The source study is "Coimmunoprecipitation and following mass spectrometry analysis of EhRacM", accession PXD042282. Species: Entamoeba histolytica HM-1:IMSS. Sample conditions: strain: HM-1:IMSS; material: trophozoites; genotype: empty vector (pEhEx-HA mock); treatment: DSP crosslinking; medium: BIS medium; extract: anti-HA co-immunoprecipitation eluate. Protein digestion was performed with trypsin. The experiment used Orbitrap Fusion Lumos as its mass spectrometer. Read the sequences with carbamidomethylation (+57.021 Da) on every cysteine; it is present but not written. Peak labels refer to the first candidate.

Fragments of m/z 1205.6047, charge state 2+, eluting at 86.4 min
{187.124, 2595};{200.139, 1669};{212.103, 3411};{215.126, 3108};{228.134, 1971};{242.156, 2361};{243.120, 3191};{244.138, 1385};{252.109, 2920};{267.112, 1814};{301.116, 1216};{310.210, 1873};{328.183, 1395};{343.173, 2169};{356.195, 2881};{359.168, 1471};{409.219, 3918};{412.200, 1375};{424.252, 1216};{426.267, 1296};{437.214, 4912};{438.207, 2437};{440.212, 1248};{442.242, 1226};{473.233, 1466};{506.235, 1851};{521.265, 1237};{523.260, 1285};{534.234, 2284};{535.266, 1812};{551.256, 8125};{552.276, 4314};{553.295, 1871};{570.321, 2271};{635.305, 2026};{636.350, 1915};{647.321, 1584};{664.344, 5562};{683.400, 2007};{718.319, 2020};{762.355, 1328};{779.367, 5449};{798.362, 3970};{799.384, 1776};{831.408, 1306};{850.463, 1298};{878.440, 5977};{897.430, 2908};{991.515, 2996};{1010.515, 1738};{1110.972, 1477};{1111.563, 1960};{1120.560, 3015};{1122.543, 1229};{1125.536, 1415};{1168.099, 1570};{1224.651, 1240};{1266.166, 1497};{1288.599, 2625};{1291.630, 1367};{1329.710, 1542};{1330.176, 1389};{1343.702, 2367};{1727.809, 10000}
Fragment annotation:
  521.27 y5
  635.31 y6 +N
  798.36 y7 +Y
  897.43 y8 +V
  1010.52 y9 +I
  1125.54 y10 +D
  1288.60 y11 +Y
  1727.81 y15
  570.32 b5
  683.40 b6 +L
  310.21 b3-H2O
  553.30 b5-NH3
  991.52 b9-H2O
  301.12 int NAD
  356.20 int IQN
  440.21 int NLPD
Peptide call: LTIQNLPDNIYDIVYNADTSK
Est. probability: 90%
Alternative assignments: none
Mods: none
Formula: C107H168N26O37
Theoretical neutral mass: 2409.2064 Da
Precursor error: -4.8 ppm
Explained intensity: 27%
Protein match: Ikappab kinase complex-associated protein (EHI_151220, C4LSG5)
Measured neutral mass: 2409.195 Da
Stretches of unproven order: L1-N5, P7-I10, A17-K21